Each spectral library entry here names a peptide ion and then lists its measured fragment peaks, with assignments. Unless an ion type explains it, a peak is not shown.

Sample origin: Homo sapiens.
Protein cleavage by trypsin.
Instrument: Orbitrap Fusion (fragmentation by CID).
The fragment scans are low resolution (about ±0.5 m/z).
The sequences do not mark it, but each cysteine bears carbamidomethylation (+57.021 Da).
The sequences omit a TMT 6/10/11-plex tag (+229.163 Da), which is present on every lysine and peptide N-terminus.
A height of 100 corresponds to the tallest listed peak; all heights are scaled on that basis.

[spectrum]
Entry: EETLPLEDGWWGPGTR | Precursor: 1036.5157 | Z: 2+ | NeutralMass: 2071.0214
m/z|relative abundance|Ion
359.1|12|b1
488.1|15|b2
571.3|13|b3-H2O
589.3|36|b3
674.4|12|a4
684.3|16|b4-H2O
702.3|45|b4
899.4|13|y8-NH3
912.4|12|b6
916.4|97|y8
917.4|23|y8 isotope
1027.4|21|parent-H2O++
1041.6|13|b7
1138.5|12|b8-H2O
1156.6|91|b8
1157.5|15|b8 isotope
1213.5|14|b9
1370.6|100|y12
1371.6|22|y12 isotope
1399.6|15|b10
1483.7|14|y13
1584.7|27|y14
1642.7|14|b12
1713.8|16|y15
Chance of being right: 99%

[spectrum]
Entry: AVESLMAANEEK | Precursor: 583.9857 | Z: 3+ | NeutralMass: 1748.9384
m/z|relative abundance|Ion
374.7|8|y4++
376.2|47|y1
377.3|7|y1 isotope
410.2|7|y5++
430.7|24|b6++
466.3|90|b7++
487.2|5|y2-H2O
501.9|100|b8++
505.2|47|y2
506.3|10|y2 isotope
529.3|7|b3
559.0|10|b9++ or y8-H2O++
578.2|59|parent-H2O+++
616.4|12|b4
623.4|80|b10++
634.3|20|y3
679.3|21|b11-H2O++ or b11-NH3++
687.9|23|b11++
729.4|13|b5
731.3|26|y4-NH3
732.2|6|y4-NH3 isotope
748.4|16|y4
749.3|7|y4 isotope
802.4|26|y5-NH3
803.5|6|y5-NH3 isotope
819.3|5|y5
860.4|18|b6
861.6|6|b6 isotope
931.5|15|b7
932.5|7|b7 isotope
1002.5|18|b8
Chance of being right: 99%

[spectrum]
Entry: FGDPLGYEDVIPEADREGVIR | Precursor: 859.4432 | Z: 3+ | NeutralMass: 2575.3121
m/z|relative abundance|Ion
365.2|16|y6++
444.2|10|y4
549.2|64|b3
550.2|11|b3 isotope
562.4|9|y10-H2O++
571.1|7|y10++
677.4|39|y12++
729.4|8|y6
735.0|12|y13++
816.4|9|b6
827.4|9|y7-NH3
898.4|7|y8-NH3
979.5|7|b7
1005.6|11|y18-H2O++
1014.4|100|y18++
1067.2|11|b17++
1091.8|15|y20-H2O++
1100.3|7|y20++
1108.5|8|b8
1124.5|14|y10-NH3
1141.5|7|y10
1201.7|17|b20++
1223.4|18|b9
1224.5|9|b9 isotope
1237.6|7|y11-NH3
1322.6|10|b10
1435.6|10|b11
1847.9|11|b15
Chance of being right: 99%

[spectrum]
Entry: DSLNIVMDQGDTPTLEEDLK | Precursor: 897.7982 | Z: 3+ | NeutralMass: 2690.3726
m/z|relative abundance|Ion
376.2|29|y1
489.3|14|y2
587.4|37|y8++ or y3-NH3
604.4|14|y3
638.0|14|y9++
724.0|11|y11++
733.5|17|y4
759.8|100|b12++
772.3|26|b5
788.2|10|y12++
844.4|10|y5-H2O
845.4|14|y13++ or y5-NH3
862.4|31|y5
863.5|12|y5 isotope
871.4|37|b6
911.1|11|y14++
915.5|11|b15++
975.5|15|y6
1002.5|22|b7
1074.1|10|y17++
1093.2|14|b18-H2O++
1117.5|10|b8
1149.6|14|b19-H2O++
1158.6|30|b19++
1173.6|53|y8
1174.6|19|y8 isotope
1245.6|17|b9
1246.6|9|b9 isotope
1302.6|11|b10
1417.6|13|b11
1446.8|10|y11
1518.7|34|b12
1519.7|12|b12 isotope
Chance of being right: 99%

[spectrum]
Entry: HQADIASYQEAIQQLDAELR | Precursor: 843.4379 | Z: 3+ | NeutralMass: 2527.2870
m/z|relative abundance|Ion
288.1|21|y2
417.2|24|y3
488.3|24|y4
603.3|39|y5
604.3|20|y5 isotope
622.6|24|b9++
687.1|42|b10++
716.4|24|y6
722.6|100|b11++
779.1|77|b12++
826.4|14|y7-H2O
827.5|16|y7-NH3
865.6|9|b6
955.5|13|y8-NH3
963.8|70|b15++
972.5|38|y8
1056.8|51|b17++
1085.6|16|y9
1156.6|14|y10
1157.6|10|y10 isotope
1178.0|32|b19++
Chance of being right: 99%

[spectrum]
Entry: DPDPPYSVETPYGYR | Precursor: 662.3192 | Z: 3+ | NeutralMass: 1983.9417
m/z|relative abundance|Ion
395.2|12|y3
492.9|11|y8++
501.1|17|b7++
541.8|95|b8-H2O++
550.7|17|b8++
557.2|37|b3
615.3|25|b9++
655.3|49|y5
656.4|100|parent-H2O+++
666.0|18|b10++
714.3|16|b11++
756.3|51|y6
757.4|14|y6 isotope
867.4|21|y7-H2O
885.4|46|y7
886.4|18|y7 isotope
914.4|22|b6
984.4|14|y8
1001.4|17|b7
1071.4|16|y9
1331.6|11|y11
Chance of being right: 99%